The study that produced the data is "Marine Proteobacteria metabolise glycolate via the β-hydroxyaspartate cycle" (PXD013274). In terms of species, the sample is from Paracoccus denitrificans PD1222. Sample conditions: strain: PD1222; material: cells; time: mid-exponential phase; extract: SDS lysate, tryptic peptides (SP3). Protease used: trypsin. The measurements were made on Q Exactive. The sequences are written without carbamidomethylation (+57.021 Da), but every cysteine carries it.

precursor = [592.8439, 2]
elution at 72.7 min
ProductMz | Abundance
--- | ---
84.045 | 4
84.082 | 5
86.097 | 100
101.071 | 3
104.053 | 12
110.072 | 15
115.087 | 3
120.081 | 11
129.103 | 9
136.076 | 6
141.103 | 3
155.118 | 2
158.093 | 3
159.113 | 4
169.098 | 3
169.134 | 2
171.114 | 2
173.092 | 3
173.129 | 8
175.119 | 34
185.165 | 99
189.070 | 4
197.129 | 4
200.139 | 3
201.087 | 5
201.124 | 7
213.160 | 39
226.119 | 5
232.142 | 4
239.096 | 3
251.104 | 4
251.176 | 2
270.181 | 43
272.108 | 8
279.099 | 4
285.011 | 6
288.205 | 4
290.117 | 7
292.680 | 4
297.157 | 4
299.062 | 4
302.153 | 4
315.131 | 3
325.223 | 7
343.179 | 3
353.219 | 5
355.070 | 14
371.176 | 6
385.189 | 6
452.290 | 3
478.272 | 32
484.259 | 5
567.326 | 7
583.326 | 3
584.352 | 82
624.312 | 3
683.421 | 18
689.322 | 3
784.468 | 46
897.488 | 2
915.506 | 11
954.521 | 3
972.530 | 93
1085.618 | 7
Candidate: VLGMTVPQALR - near certain
Molecular formula: C52H93N15O14S
Error: -1.2 ppm
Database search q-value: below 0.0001
Source protein: ABC transporter related protein (Pden_1258, A1B1G9)
Position in protein: 66-76
Measured neutral mass: 1183.673 Da
Fragment assignments: 86.097 = immonium L/I, 185.165 = a2, 972.530 = y9, 584.352 = y5, 784.468 = y7, 270.181 = b3, 213.160 = b2, 175.119 = y1, 683.421 = y6, 104.053 = immonium M, 915.506 = y8, 272.108 = int(GMT-H2O), 173.129 = int(TV-CO), 201.124 = int(TV), 567.326 = y5-NH3, 290.117 = int(GMT), 1085.618 = y10, 484.259 = b5-H2O, 226.119 = int(PQ), 189.070 = int(GM), 197.129 = int(VP), 297.157 = int(PQA), 288.205 = y2, 302.153 = int(LGM), 292.680 = y5++, 84.045 = immonium Q-NH3, 158.093 = y1-NH3, 583.326 = b6-H2O, 954.521 = y9-H2O, 101.071 = immonium Q, 169.134 = int(VP-CO), 897.488 = b9, 171.114 = int(LG)